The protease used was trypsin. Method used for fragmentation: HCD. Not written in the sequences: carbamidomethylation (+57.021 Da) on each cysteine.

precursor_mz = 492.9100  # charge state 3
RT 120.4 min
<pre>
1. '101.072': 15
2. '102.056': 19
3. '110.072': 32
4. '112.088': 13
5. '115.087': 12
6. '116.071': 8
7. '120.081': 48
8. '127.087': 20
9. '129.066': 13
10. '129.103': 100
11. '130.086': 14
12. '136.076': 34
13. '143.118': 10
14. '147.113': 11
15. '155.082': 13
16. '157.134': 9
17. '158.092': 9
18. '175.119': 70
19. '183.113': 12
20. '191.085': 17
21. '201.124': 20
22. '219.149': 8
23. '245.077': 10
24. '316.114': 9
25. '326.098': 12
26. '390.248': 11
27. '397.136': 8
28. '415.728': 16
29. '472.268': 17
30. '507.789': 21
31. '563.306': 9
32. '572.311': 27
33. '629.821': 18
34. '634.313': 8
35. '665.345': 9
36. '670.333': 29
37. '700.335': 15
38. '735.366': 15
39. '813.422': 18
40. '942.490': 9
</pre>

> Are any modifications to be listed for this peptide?
Yes. Present: oxidation on M1.

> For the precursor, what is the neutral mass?
1475.708 Da, the result of (m/z minus 1.00728) times 3.

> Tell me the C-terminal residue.
Arginine [R].

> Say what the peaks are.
{"Q immonium": 101.072, "E immonium": 102.056, "R-NH3 immonium": 112.088, "b2-CH4SO": 155.082, "y1-NH3": 158.092, "y1": 175.119, "a2": 191.085, "int. ADE": 316.114, "y6²⁺": 415.728, "y7²⁺": 472.268, "y8²⁺": 507.789, "y9-H2O²⁺": 563.306, "y9²⁺": 572.311, "y10²⁺": 629.821, "y11²⁺": 665.345, "y5-NH3": 700.335, "y6-NH3": 813.422}

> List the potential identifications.
M[+15.9949]ADEAILQERER
Posterior probability: 0.99

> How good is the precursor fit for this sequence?
The expected m/z is 492.9086, making the error +2.9 ppm.